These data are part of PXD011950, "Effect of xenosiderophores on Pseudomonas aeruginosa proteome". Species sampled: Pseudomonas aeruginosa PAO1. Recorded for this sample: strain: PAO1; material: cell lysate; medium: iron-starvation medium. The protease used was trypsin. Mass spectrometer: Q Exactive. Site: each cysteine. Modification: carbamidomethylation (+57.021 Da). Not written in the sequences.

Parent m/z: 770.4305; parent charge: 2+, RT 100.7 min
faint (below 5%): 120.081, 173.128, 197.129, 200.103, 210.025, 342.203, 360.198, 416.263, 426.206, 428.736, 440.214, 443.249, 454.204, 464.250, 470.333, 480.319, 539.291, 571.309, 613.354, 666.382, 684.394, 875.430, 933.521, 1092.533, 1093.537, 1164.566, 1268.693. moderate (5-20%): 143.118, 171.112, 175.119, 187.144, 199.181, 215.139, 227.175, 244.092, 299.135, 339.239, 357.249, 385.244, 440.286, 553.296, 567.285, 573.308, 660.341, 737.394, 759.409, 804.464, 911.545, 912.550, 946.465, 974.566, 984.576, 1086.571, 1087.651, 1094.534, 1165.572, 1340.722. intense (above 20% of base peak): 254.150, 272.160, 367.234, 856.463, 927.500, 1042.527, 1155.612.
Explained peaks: 175.119 = y(1) +R; 360.198 = y(4) +GGA; 573.308 = y(7) +GGV; 660.341 = y(8) +S; 759.409 = y(9) +V; 856.463 = y(10) +P; 428.736 = y(10)++; 927.500 = y(11) +A; 464.250 = y(11)++; 1042.527 = y(12) +D; 1155.612 = y(13) +L; 1268.693 = y(14) +L; 171.112 = b(2) +GL; 272.160 = b(3) +T; 385.244 = b(4) +L; 613.354 = b(6) +LD; 684.394 = b(7) +A; 254.150 = b(3)-H2O; 367.234 = b(4)-H2O; 480.319 = b(5)-H2O; 666.382 = b(7)-H2O; 143.118 = a(2); 357.249 = a(4); 187.144 = int LT-CO; 197.129 = int PV; 199.181 = int LL-CO; 215.139 = int LT; 227.175 = int LL; 342.203 = int LLD; 443.249 = int TLLD
Leading candidate: GLTLLDAPVSGGVGGAR
Probability correct: 99%
PTMs: none
Formula: C66H114N20O22
Mass error: +3.1 ppm
Explained intensity: 69%
Protein: 3-hydroxyisobutyrate dehydrogenase (mmsB, P28811)
Species: Pseudomonas aeruginosa
Further peaks fit a co-eluting peptide: GGTTHLGLPVFNTVK (2+, m/z 770.93): 454.204 = b(5); 567.285 = b(6); 737.394 = b(8); 804.464 = y(7); 933.521 = b(10); 974.566 = y(9); 1087.651 = y(10)